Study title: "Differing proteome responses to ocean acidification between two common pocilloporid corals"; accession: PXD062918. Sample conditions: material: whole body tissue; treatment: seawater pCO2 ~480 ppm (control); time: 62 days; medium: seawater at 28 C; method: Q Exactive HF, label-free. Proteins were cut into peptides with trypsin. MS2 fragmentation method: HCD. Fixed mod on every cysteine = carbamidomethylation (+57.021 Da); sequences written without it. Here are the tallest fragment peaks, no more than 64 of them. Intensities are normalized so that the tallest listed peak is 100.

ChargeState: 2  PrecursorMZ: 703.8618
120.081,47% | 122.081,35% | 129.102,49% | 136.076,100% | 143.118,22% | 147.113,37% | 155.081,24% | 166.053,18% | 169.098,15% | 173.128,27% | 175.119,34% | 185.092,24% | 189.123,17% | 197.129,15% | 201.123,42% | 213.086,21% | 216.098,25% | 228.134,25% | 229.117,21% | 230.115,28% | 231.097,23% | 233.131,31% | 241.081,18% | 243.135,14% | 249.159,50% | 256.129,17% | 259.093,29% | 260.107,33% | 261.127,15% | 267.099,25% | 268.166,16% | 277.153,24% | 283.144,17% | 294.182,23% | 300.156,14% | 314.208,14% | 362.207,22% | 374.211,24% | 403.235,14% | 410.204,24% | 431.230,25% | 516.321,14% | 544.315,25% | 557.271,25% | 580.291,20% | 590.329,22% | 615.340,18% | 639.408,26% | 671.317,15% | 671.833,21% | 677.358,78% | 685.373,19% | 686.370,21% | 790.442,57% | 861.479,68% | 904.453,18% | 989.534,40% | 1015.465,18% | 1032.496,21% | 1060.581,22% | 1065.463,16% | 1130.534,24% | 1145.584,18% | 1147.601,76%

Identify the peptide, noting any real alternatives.
  VCSAQAISGTGSLR	90%

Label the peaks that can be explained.
| m/z | ion |
|---|---|
| 175.119 | y1 |
| 216.098 | int(GTG) |
| 260.107 | b2 |
| 590.329 | y6 |
| 677.358 | y7 |
| 790.442 | y8 |
| 861.479 | y9 |
| 989.534 | y10 |
| 1015.465 | b11-17 |
| 1060.581 | y11 |
| 1147.601 | y12 |

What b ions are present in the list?
b2.

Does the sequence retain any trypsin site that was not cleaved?
Zero missed sites.